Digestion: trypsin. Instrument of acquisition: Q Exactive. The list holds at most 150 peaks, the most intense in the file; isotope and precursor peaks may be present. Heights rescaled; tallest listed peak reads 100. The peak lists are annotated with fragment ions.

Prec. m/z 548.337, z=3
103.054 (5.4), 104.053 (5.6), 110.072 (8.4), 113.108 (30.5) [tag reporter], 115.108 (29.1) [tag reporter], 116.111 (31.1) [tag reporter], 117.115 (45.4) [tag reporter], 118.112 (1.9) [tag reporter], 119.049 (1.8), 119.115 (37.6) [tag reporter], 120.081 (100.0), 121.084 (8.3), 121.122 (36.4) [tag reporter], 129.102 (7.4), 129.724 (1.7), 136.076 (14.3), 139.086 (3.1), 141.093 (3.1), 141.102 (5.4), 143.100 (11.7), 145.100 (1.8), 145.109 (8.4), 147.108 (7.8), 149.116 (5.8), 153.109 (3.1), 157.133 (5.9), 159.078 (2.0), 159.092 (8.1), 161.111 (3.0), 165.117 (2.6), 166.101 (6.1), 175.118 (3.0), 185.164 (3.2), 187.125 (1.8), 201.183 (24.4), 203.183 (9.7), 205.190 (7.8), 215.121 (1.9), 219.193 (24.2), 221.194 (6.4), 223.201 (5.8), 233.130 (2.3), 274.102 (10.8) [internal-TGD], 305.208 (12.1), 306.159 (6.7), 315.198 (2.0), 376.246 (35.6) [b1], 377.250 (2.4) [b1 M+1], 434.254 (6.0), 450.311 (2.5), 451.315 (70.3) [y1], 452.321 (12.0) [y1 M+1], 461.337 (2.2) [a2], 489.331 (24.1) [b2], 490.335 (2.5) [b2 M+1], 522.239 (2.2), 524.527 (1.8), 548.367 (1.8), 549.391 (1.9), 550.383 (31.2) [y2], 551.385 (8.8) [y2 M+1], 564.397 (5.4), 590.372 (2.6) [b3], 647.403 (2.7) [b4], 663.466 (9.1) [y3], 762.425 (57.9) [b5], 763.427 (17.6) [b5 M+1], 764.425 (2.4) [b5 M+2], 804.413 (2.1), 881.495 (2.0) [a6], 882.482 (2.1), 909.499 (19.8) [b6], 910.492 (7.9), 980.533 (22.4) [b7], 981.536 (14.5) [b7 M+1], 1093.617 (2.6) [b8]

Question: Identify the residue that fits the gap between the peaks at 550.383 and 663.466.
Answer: The observed gap, 113.083, agrees with the residue mass of leucine or isoleucine (L/I), 113.084.

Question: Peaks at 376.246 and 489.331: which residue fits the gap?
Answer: The separation is 113.085, consistent with leucine or isoleucine (L/I) at residue mass 113.084.

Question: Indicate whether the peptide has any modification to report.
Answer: Yes. On the peptide: an iTRAQ 8-plex tag on the N-terminus and an iTRAQ 8-plex tag on K10.

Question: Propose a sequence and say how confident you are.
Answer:
1) [iTRAQ8plex]-AITGDFALVK[iTRAQ8plex], 99%

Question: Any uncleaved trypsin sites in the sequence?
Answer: No site was missed.

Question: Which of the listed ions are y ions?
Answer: y1, y2 and y3.

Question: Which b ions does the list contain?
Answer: b1, b2, b3, b4, b5, b6, b7 and b8.

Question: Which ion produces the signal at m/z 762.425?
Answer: Ion: b5. m/z: 762.425. Corresponds to the first 5 residues (AITGD), charge 1+.